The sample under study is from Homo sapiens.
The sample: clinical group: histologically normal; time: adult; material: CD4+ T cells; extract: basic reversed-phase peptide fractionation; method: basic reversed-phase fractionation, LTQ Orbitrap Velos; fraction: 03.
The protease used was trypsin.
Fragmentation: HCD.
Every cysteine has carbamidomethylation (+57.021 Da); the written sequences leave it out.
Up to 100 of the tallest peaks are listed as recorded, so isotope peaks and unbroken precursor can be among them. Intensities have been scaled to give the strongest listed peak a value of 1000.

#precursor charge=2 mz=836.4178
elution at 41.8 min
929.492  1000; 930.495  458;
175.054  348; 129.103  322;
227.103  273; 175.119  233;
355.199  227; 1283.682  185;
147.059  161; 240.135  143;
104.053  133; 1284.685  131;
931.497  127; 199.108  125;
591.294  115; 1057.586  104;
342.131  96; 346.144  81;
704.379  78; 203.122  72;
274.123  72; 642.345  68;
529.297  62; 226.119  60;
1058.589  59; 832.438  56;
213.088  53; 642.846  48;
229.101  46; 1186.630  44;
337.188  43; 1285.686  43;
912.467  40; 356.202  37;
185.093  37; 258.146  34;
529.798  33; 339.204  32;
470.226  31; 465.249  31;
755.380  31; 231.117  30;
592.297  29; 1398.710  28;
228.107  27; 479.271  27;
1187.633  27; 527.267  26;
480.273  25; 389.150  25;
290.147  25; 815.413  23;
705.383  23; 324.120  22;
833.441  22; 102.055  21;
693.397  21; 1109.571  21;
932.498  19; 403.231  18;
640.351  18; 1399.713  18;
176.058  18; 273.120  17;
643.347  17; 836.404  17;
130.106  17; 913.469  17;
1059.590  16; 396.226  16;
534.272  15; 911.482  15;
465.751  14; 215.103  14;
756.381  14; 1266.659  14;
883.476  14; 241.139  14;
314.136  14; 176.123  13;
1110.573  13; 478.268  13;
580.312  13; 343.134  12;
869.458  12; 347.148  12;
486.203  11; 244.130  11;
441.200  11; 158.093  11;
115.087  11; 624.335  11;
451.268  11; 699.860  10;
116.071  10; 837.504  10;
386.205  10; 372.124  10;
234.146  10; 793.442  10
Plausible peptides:
#1 [Carbamyl]-MVDPEKPQLGMIDR (secure, 99%)
PTMs: carbamylation on the N-terminus; Chemical formula: C70H118N20O23S2; Precursor mass error: +5.4 ppm; Cleavages seen: 13 of 13; Source protein: Poly [ADP-ribose] polymerase 1 (PARP1, P09874); Residues: 143-156; Taxon: Homo sapiens; Precursor neutral mass: 1670.821 Da; Order taken from the database: none
Labelled peaks: 102.06: Imm-E; 104.05: Imm-M; 147.06: a(1); 158.09: y(1)-17; 175.05: b(1); 175.12: y(1); 176.06: b(1) isotope; 176.12: y(1) isotope; 185.09: internal DP-28; 199.11: internal PE-28; 213.09: internal DP; 215.10: internal VD; 226.12: internal PQ; 227.10: internal PE; 228.11: internal PE isotope; 240.14: internal EK-18; 241.14: internal EK-18 isotope; 258.15: internal EK; 273.12: y(2)-17; 274.12: b(2); 290.15: y(2); 324.12: internal DPE-18; 337.19: internal PEK-18; 339.20: internal PQL; 342.13: internal DPE; 343.13: internal DPE isotope; 355.20: internal PEK; 356.20: internal PEK isotope; 386.21: y(3)-17; 389.15: b(3); 396.23: internal PQLG; 403.23: y(3); 441.20: internal VDPE; 465.25: y(8)^2+; 465.75: y(8)^2+ isotope; 470.23: internal DPEK; 486.20: b(4); 527.27: internal PQLGM; 529.30: y(9)^2+; 529.80: y(9)^2+ isotope; 534.27: y(4); 580.31: internal PEKPQ; 591.29: y(5); 592.30: y(5) isotope; 640.35: internal PQLGMI; 642.35: y(11)^2+; 642.85: y(11)^2+ isotope; 643.35: y(11)^2+ 2nd isotope; 693.40: internal PEKPQL; 699.86: y(12)^2+; 704.38: y(6); 705.38: y(6) isotope; 815.41: y(7)-17; 832.44: y(7); 833.44: y(7) isotope; 911.48: y(8)-18; 912.47: y(8)-17; 913.47: y(8)-17 isotope; 929.49: y(8); 930.50: y(8) isotope; 931.50: y(8) 2nd isotope; 932.50: y(8) 3rd isotope; 1057.59: y(9); 1058.59: y(9) isotope; 1059.59: y(9) 2nd isotope; 1186.63: y(10); 1187.63: y(10) isotope; 1266.66: y(11)-17; 1283.68: y(11); 1284.69: y(11) isotope; 1285.69: y(11) 2nd isotope; 1398.71: y(12); 1399.71: y(12) isotope